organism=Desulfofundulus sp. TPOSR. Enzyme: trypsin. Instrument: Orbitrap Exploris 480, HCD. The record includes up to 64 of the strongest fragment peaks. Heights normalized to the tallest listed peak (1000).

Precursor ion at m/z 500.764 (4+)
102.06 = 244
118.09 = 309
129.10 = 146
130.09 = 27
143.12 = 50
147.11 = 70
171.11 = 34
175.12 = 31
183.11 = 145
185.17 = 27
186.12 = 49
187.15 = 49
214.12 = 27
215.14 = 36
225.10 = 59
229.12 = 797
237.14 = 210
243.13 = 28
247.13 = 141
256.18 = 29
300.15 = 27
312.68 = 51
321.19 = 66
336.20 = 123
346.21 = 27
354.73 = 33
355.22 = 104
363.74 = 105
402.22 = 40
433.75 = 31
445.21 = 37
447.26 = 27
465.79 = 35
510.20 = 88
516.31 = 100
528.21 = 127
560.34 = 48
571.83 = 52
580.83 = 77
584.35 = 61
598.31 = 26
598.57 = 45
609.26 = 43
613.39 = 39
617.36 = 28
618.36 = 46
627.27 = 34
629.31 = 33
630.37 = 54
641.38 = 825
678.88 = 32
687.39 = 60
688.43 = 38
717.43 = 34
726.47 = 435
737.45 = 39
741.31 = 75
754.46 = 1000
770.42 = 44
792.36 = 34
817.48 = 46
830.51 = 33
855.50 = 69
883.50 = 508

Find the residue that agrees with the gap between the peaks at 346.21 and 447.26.
Peak-to-peak difference 101.05; matches threonine (T), residue mass 101.05.

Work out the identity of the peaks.
y(1) at 147.11; y(3) at 346.21; y(4) at 447.26; y(5) at 560.34; y(7) at 817.48; y(8)++ at 465.79; y(9)++ at 516.31; y(10)++ at 580.83; y(11)++ at 630.37; y(12)++ at 687.39; b(2) at 225.10; b(5) at 528.21; b(6) at 627.27; b(7) at 741.31; y(1)-H2O at 129.10; y(1)-NH3 at 130.09; y(10)-H2O++ at 571.83; y(12)-NH3++ at 678.88; b(5)-H2O at 510.20; b(6)-H2O at 609.26; imm. E at 102.06

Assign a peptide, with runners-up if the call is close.
SHSESVNVETIEKLTAQK - high